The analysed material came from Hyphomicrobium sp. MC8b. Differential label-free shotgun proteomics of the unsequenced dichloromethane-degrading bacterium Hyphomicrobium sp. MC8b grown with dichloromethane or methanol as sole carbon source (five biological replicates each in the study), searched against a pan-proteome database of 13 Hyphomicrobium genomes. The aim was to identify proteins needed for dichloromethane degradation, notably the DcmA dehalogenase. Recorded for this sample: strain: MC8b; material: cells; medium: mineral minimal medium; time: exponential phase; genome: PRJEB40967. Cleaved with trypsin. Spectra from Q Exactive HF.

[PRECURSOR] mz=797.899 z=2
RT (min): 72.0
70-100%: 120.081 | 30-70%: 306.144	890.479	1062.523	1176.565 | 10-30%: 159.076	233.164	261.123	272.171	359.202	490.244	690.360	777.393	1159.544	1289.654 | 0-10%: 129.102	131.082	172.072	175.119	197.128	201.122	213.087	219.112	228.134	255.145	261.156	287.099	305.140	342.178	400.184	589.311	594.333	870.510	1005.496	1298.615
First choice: SAFINGDLSTVMSPR
Reliability: 99%
Formula: C68H111N19O23S
Calculated mass: 1593.7821 Da
Share of listed intensity explained: 86%
Backbone bonds with an ion: 13 of 14
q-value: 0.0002
Precursor neutral mass: 1593.783 Da
Order not fixed by the main ion series: S1-A2
Ions assigned: 120.081 Imm-F, 131.082 a2, 159.076 b2, 172.072 internal NG, 175.119 y1, 201.122 internal LS, 219.112 internal AF, 228.134 internal IN, 255.145 y2-NH3, 272.171 y2, 287.099 internal NGD, 306.144 b3, 342.178 y3-NH3, 359.202 y3, 400.184 internal INGD, 490.244 y4, 589.311 y5, 690.360 y6, 777.393 y7, 890.479 y8, 1005.496 y9, 1062.523 y10, 1159.544 y11-NH3, 1176.565 y11, 1289.654 y12